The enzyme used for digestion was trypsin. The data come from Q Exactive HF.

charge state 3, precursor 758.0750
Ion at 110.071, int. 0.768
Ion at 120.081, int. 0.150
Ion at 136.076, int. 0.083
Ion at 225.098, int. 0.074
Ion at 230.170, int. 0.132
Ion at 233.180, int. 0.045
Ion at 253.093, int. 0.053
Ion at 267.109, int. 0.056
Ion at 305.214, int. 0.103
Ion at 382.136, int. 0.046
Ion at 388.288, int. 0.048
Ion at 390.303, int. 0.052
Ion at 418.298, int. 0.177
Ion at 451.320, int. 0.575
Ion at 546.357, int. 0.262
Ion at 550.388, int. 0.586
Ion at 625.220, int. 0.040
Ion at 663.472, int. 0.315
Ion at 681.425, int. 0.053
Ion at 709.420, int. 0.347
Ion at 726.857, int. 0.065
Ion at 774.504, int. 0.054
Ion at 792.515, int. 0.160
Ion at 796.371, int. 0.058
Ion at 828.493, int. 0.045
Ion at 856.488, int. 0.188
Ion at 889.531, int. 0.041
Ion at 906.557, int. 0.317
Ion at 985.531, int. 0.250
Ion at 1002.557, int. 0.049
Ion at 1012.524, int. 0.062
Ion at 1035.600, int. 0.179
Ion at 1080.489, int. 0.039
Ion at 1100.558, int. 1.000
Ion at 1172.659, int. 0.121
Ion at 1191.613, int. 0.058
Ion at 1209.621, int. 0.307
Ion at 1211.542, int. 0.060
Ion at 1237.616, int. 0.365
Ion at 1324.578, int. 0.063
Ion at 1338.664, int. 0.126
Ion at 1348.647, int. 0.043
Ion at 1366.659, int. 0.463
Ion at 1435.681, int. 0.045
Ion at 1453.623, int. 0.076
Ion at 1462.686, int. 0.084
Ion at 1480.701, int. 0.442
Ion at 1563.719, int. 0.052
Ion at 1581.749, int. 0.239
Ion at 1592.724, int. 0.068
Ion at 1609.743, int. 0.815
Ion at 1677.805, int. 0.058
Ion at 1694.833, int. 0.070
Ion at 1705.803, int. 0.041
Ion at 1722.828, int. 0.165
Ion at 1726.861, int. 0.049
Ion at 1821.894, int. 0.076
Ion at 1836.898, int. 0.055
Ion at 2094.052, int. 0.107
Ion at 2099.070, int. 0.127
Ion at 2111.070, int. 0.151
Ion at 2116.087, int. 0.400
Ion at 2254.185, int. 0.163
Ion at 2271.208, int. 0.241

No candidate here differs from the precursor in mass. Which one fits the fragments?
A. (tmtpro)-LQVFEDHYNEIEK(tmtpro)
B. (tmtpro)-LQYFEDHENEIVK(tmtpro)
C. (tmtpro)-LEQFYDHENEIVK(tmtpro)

(B)

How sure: confident
Fragment ions:
451.320,y1 +K(tmtpro)
550.388,y2 +V
663.472,y3 +I
792.515,y4 +E
906.557,y5 +N
1035.600,y6 +E
1172.659,y7 +H
1726.861,y11
418.298,b1 +(tmtpro)-L
546.357,b2 +Q
709.420,b3 +Y
856.488,b4 +F
985.531,b5 +E
1100.558,b6 +D
1237.616,b7 +H
1366.659,b8 +E
1480.701,b9 +N
1609.743,b10 +E
1722.828,b11 +I
1821.894,b12 +V
774.504,y4-H2O
889.531,y5-NH3
1836.898,y12-H2O
1348.647,b8-H2O
1462.686,b9-H2O
1592.724,b10-NH3
796.371,b10-H2O++
1705.803,b11-NH3
390.303,a1
681.425,a3
828.493,a4
1209.621,a7
1338.664,a8
1581.749,a10
1694.833,a11
225.098,int. DH-CO
253.093,int. DH
267.109,int. HE
382.136,int. EDH
110.071,imm(H)
120.081,imm(F)
136.076,imm(Y)
305.214,tag ion